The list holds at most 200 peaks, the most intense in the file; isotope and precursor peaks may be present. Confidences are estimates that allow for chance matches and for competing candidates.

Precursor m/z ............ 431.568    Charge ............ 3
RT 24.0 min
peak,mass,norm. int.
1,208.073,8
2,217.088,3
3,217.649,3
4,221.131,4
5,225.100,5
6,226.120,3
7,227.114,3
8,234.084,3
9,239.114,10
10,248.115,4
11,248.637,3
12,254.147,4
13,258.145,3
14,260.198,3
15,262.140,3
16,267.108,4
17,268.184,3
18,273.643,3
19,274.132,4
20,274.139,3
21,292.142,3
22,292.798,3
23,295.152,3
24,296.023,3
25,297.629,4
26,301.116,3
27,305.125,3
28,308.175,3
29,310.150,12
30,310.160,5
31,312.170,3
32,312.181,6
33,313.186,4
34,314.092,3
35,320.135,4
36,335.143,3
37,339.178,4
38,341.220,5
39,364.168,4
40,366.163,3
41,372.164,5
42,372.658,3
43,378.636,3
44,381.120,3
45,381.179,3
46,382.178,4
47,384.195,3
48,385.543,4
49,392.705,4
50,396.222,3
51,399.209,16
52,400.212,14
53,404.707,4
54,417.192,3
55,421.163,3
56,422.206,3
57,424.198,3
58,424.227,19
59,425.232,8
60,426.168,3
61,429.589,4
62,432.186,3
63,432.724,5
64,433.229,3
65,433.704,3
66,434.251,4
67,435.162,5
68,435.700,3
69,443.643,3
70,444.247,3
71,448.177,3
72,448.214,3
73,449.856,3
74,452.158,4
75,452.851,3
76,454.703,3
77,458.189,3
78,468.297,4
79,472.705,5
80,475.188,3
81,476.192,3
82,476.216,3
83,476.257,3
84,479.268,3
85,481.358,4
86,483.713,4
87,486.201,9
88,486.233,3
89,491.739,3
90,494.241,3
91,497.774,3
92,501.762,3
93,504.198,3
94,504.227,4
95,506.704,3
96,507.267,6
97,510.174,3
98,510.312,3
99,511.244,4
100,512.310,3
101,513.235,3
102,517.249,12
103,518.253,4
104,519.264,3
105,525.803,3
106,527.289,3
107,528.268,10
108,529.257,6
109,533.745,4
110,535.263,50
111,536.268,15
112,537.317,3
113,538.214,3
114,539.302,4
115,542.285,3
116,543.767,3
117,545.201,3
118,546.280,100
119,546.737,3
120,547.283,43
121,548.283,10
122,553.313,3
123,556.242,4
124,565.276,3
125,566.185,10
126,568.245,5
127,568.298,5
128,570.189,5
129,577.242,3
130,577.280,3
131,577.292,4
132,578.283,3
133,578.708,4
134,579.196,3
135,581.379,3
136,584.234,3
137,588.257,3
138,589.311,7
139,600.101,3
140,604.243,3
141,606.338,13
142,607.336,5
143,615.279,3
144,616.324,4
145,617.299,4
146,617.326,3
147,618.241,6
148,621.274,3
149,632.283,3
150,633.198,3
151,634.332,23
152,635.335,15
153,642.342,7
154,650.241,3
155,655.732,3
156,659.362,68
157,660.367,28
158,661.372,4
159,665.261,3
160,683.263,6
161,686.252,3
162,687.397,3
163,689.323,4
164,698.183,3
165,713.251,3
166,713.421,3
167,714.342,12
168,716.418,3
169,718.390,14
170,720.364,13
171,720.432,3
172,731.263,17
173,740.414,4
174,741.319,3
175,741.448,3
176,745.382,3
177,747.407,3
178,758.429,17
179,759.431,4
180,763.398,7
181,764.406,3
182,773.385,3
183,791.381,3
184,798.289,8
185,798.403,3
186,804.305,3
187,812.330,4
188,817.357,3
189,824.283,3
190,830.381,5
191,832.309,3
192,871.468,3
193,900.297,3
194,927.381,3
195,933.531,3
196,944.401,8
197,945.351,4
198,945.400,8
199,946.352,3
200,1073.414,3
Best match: HTAPQVLFSHR [very strong, 99%]
Modified residues: none; Elemental formula: C58H89N19O15; Calculated monoisotopic mass: 1291.6786 Da; Intensity explained: 45%; Backbone bonds with an ion: 7 of 10; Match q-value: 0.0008; Protein: Actin-related protein 2/3 complex subunit 2 (ARPC2, O15144); Residues: 193-203; Organism: Homo sapiens; Stretches of unproven order: H1-T2, P4-Q5, H10-R11
Assignments:
225.100 int. SH
226.120 int. PQ
239.114 b_2
273.643 y_4++
292.142 b_3-H2O
295.152 y_2-NH3
310.150 b_3
312.181 y_2
341.220 int. QVL
372.164 int. FSH
382.178 y_3-NH3
396.222 int. APQV
399.209 y_3
507.267 a_5
517.249 b_5-H2O
518.253 b_5-H2O 13C
528.268 y_4-H2O
529.257 y_4-NH3
535.263 b_5
536.268 b_5 13C
546.280 y_4
547.283 y_4 13C
548.283 y_4 13C2
606.338 a_6
607.336 a_6 13C
616.324 b_6-H2O
617.299 b_6-NH3
617.326 b_6-H2O 13C
634.332 b_6
635.335 b_6 13C
642.342 y_5-NH3
659.362 y_5
660.367 y_5 13C
661.372 y_5 13C2
740.414 y_6-H2O
747.407 b_7
758.429 y_6
759.431 y_6 13C

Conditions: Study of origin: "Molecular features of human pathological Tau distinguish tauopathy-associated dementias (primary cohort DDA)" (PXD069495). Organism: Homo sapiens. Recorded for this sample: material: cerebral cortex; clinical group: chronic traumatic encephalopathy; extract: sarkosyl-insoluble fraction. Proteins were digested with trypsin. The data come from timsTOF Pro.